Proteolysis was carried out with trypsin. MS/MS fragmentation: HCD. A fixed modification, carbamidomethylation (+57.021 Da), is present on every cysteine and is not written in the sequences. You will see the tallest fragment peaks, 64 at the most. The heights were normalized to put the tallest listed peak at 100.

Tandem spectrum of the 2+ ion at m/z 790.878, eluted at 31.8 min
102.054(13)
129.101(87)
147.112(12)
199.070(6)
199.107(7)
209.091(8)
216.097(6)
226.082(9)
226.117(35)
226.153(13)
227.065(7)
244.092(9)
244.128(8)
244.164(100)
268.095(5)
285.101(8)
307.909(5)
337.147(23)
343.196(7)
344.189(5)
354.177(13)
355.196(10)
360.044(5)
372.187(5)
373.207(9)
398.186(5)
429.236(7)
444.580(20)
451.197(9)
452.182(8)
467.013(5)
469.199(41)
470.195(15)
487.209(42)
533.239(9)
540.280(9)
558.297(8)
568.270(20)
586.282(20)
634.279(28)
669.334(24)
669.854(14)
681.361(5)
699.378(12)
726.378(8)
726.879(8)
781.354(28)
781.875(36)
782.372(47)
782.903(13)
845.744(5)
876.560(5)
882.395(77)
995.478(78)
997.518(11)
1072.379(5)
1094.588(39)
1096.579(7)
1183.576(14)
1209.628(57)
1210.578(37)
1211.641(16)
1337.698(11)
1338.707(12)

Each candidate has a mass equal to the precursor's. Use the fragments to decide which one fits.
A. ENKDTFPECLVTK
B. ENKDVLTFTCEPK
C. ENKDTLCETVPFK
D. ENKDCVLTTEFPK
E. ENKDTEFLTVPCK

It is B, ENKDVLTFTCEPK. b and y ions matched: 6 for A, 15 for B, 6 for C, 7 for D and 6 for E.

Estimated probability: 99%
Peak annotations:
a1	102.054
y1-H2O	129.101
y1	147.112
a2	216.097
b2-H2O	226.082
y2-H2O	226.153
b2-NH3	227.065
b2	244.092
int KD	244.128
y2	244.164
int KDV	343.196
a3	344.189
b3-H2O	354.177
y3-H2O	355.196
b3	372.187
y3	373.207
int DVLT	429.236
b4-H2O	469.199
b4-NH3	470.195
b4	487.209
y4	533.239
b5-H2O	568.270
b5	586.282
y5	634.279
y11²⁺	669.334
b6-H2O	681.361
b6	699.378
y6	781.354
precursor-H2O²⁺	781.875
precursor-NH3²⁺	782.372
y7	882.395
y8	995.478
y11	1337.698
y11 13C	1338.707